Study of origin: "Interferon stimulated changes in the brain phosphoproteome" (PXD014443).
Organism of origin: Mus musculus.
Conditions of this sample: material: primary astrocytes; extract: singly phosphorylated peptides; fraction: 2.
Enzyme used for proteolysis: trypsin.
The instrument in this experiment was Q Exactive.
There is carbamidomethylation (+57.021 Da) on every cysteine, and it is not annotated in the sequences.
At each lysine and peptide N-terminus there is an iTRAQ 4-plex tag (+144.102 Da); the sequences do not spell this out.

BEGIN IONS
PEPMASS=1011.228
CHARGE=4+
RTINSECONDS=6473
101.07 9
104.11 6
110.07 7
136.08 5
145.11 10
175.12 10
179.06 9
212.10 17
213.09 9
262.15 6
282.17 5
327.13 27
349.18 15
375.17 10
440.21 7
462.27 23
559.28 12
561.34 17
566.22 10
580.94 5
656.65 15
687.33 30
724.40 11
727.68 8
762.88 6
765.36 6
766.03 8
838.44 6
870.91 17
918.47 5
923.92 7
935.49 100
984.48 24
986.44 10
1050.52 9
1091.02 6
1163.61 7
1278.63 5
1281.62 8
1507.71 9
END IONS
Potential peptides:
- HGGYQPSDEHKTDLNPDNLQGGDDLDPNYVLSSR 0.99
PTMs: only the fixed ones
Chemical formula: C166[13C]6H261N49[15N]2O62
Explained intensity: 90%
Bond coverage: 20 of 33
Organism: Mus musculus
Order not fixed by the main ion series: G2-Y4, P6-D8, E9-K11, T12-D13, L14-N15, P16-N18, L19-Q20, G21-D23
Identified fragments: y8 (935.49); b5 (687.33); int(NPD) (327.13); b15^2 (984.48); y4 (462.27); b13^2 (870.91); y5 (561.34); int(NP) (212.10); y3 (349.18); b15^3 (656.65); b4 (559.28); y6 (724.40); y1 (175.12); b8 (986.44); whole tag (145.11); int(PSDEH) (566.22); int(PNY) (375.17); y9 (1050.52); int(PD) (213.09); Imm-Q (101.07); y14 (1507.71); Imm-H (110.07); int(DLNP) (440.21); y10 (1163.61); b11^2 (762.88); y7 (838.44); b18^3 (765.36); y2 (262.15); b1 (282.17); y11 (1278.63); y8-NH3 (918.47); Imm-Y (136.08); b13^3 (580.94)